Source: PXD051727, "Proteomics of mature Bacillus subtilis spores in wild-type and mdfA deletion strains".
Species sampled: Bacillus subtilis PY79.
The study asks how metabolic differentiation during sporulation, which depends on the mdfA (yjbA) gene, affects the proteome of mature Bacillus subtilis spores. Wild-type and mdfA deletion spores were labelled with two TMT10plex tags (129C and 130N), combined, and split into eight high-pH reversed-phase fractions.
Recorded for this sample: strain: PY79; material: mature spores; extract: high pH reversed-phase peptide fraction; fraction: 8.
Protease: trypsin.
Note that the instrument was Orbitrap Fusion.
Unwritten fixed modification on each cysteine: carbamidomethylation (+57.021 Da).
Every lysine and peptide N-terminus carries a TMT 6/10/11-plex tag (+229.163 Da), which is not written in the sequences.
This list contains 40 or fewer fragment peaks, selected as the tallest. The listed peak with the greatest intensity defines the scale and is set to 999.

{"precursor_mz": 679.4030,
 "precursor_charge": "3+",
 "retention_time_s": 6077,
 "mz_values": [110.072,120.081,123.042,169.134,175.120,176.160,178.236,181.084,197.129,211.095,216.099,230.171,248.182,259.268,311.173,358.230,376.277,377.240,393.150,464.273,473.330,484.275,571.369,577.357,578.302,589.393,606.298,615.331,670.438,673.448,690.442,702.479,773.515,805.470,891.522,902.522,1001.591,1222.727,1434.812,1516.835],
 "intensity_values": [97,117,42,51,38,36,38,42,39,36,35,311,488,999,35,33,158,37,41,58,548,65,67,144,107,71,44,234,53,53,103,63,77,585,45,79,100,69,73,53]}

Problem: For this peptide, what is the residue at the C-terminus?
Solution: Residue: lysine (K).

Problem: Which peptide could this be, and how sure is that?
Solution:
* FSILDPVNTFTVPK | 90%

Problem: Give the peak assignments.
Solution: 120.081 -> immonium F; 230.171 -> tag ion; 311.173 -> internal-PVN; 376.277 -> y1; 377.240 -> b1; 464.273 -> b2; 473.330 -> y2; 577.357 -> b3; 673.448 -> y4; 690.442 -> b4; 805.470 -> b5; 902.522 -> b6; 1001.591 -> b7

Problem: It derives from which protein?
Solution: Probable NADH-dependent butanol dehydrogenase 1 (yugJ, O05239), residues 172 to 185.